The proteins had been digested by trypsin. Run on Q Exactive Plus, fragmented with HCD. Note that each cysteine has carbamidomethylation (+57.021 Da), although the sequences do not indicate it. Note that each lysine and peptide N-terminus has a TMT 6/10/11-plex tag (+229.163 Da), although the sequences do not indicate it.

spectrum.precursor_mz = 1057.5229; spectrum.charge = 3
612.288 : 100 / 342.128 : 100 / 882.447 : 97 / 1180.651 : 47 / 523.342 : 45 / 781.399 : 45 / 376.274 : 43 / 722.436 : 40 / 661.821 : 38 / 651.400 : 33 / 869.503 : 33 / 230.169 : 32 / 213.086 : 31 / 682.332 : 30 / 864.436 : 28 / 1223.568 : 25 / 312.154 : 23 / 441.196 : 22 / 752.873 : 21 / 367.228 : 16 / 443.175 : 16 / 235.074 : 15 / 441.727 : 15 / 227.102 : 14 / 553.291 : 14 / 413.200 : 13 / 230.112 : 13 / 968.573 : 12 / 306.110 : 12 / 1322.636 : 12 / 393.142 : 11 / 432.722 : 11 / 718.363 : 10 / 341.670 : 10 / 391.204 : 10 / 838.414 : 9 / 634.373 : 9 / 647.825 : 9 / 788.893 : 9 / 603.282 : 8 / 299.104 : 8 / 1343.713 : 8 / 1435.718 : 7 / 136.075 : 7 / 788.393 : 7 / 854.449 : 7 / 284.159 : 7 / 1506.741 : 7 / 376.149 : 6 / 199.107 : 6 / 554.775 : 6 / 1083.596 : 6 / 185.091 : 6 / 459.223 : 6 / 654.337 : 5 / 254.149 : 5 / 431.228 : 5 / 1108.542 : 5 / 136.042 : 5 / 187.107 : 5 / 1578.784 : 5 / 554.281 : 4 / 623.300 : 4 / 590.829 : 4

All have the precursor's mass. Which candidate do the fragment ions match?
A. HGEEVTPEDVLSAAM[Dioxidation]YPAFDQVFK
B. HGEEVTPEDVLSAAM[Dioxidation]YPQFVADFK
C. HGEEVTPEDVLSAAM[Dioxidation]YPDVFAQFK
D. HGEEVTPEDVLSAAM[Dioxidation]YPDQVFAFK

Answer C: HGEEVTPEDVLSAAM[Dioxidation]YPDVFAQFK. How many b and y ions match? 23 for A, 23 for B, 27 for C and 24 for D.

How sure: 90%
Marked peaks: b9++ at 612.288, internal PED at 342.128, b6 at 882.447, y8 at 1180.651, y2 at 523.342, b5 at 781.399, y1 at 376.274, y4 at 722.436, b10++ at 661.821, y3 at 651.400, y5 at 869.503, intact tag at 230.169, internal PD at 213.086, b4 at 682.332, b6-H2O at 864.436, b9 at 1223.568, internal PDV at 312.154, internal PEDV at 441.196, b12-H2O++ at 752.873, b1 at 367.228, internal TPED at 443.175, internal AM[Dioxidation] at 235.074, b6++ at 441.727, internal PE at 227.102, b3 at 553.291, internal SAA at 230.112, y6 at 968.573, internal AAM[Dioxidation] at 306.110, b10 at 1322.636, internal SAAM[Dioxidation] at 393.142, b6-H2O++ at 432.722, b11++ at 718.363, b4++ at 341.670, b5++ at 391.204, y3-NH3 at 634.373, b13-H2O++ iso1 at 788.893, b9-H2O++ at 603.282, y9 at 1343.713, b11 at 1435.718, imm. Y at 136.075, b13-H2O++ at 788.393, a6 at 854.449, y10 at 1506.741, internal YPD at 376.149, internal TP at 199.107, b8++ at 554.775, y7 at 1083.596, internal PD-CO at 185.091, internal PDVF at 459.223, a4 at 654.337, b8 at 1108.542, internal PEDVL at 554.281, y8++ at 590.829